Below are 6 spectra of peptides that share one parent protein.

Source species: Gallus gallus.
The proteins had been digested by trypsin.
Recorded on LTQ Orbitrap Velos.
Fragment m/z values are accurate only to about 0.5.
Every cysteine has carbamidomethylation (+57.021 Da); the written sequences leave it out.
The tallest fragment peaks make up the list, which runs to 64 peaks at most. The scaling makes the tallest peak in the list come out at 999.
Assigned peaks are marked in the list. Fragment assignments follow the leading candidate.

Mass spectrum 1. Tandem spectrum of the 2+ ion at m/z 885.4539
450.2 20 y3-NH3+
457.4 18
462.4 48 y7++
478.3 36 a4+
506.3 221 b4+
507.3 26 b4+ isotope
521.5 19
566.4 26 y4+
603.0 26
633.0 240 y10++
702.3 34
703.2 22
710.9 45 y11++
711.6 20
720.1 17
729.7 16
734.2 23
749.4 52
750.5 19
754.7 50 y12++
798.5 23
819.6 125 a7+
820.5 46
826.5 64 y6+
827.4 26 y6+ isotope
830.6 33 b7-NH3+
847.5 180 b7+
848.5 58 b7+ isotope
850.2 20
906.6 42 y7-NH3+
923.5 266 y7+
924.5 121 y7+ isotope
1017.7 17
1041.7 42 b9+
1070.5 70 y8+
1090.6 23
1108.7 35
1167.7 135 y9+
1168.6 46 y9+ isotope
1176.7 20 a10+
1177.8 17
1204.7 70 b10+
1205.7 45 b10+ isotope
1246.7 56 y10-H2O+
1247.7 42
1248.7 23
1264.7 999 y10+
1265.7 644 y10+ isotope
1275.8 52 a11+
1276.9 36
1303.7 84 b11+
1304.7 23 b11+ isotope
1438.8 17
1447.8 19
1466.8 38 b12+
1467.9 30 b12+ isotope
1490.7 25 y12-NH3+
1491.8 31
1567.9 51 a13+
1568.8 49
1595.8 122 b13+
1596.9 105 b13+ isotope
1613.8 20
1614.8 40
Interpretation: YVSRPPFPPYVYER
ID confidence: 0.99

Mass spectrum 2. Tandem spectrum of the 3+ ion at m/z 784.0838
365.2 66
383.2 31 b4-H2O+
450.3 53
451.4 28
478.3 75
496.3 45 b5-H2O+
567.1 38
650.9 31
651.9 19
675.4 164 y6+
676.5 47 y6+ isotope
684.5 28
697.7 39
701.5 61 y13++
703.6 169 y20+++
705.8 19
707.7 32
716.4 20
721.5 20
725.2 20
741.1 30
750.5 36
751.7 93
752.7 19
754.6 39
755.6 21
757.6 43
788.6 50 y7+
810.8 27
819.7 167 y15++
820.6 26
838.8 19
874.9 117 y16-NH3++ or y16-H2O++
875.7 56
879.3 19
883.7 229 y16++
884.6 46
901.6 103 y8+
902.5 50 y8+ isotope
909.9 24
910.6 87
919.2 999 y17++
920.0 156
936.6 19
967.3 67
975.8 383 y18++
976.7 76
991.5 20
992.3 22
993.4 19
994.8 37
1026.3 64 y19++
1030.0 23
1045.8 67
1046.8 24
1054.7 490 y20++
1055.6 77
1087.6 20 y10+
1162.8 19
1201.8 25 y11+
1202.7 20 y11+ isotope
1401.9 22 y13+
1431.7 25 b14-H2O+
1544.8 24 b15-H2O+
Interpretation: ELGTIAQVHAENGELISQNAKK
ID confidence: 0.99

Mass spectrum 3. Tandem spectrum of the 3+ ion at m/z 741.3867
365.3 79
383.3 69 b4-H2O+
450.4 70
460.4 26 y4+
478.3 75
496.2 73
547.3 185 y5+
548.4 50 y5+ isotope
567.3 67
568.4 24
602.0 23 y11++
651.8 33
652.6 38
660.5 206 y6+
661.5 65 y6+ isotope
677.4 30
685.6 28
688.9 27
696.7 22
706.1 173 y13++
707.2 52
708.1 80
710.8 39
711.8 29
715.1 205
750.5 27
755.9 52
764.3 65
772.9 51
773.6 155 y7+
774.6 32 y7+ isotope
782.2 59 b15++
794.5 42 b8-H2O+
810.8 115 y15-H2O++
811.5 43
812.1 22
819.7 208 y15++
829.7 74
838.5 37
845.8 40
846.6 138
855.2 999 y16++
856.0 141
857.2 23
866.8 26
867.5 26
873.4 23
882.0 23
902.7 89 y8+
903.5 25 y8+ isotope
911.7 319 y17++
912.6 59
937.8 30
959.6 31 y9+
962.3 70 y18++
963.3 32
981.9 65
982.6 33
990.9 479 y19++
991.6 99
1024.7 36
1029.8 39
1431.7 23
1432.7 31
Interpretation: ELGTIAQVHAENGELISQNAK
ID confidence: 0.99

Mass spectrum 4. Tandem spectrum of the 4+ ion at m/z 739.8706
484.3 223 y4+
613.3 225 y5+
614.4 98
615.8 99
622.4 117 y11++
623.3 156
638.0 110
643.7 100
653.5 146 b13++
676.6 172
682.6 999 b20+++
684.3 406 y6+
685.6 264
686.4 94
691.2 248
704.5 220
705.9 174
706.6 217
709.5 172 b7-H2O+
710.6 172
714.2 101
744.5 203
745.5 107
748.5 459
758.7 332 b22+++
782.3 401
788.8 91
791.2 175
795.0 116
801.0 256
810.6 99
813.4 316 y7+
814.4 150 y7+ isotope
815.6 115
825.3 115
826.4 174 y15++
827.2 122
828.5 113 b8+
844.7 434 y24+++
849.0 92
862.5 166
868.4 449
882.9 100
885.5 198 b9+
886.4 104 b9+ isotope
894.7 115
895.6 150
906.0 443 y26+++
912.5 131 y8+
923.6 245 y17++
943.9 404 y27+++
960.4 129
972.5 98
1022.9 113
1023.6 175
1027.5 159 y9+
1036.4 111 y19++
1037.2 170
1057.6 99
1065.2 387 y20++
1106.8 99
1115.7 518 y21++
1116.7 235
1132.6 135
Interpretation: KLLAMGITGPEGHALSHSEDVEAEATHR
ID confidence: 0.99

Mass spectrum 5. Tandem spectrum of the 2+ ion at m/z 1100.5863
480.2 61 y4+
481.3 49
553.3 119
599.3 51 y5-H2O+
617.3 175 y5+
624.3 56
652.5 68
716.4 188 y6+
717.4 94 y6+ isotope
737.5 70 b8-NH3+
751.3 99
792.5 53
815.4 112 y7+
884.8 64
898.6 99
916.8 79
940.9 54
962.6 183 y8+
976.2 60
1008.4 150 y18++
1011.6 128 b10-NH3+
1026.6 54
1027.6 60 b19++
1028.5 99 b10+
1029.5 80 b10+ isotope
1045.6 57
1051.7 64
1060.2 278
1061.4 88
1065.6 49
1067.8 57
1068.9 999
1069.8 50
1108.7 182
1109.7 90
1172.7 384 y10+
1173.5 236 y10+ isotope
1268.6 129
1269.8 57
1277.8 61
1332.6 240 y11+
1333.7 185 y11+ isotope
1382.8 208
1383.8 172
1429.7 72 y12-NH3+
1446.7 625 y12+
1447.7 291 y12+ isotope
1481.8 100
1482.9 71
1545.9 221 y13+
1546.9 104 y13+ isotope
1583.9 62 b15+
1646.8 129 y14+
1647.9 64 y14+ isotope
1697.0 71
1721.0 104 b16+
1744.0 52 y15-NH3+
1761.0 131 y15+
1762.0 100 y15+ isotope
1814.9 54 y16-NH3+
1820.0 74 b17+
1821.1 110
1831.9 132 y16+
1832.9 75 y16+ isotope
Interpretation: AIAIANTVNCPLFVVHVM(+15.99)SK
ID confidence: 0.99

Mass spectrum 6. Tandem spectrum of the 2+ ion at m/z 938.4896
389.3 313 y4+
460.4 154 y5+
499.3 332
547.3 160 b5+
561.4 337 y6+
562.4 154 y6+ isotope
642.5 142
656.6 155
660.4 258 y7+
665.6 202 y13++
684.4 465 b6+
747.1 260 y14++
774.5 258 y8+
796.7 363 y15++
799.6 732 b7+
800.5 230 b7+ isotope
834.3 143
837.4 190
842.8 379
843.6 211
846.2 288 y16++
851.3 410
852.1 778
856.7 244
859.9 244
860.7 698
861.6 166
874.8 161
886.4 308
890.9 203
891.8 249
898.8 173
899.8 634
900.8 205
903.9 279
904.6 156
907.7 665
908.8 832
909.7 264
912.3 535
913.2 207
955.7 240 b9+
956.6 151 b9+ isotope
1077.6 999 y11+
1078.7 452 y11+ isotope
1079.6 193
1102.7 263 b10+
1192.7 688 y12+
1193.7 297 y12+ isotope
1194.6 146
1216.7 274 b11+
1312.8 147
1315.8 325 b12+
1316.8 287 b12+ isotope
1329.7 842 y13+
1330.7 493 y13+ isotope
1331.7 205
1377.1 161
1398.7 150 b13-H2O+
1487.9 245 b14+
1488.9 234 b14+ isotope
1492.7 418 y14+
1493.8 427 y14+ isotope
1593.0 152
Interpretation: GKVVYHDGVFNVTAGQGK
ID confidence: 0.99

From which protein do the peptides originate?
Dihydropyrimidinase (DPYS, A0A8V0YK52).

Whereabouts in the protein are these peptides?
ELGTIAQVHAENGELISQNAK (229-249), ELGTIAQVHAENGELISQNAKK (229-250), KLLAMGITGPEGHALSHSEDVEAEATHR (250-277), AIAIANTVNCPLFVVHVMSK (278-297), GKVVYHDGVFNVTAGQGK (489-506), YVSRPPFPPYVYER (507-520).

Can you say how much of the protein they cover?
18% of the protein: 101 of 550 residues.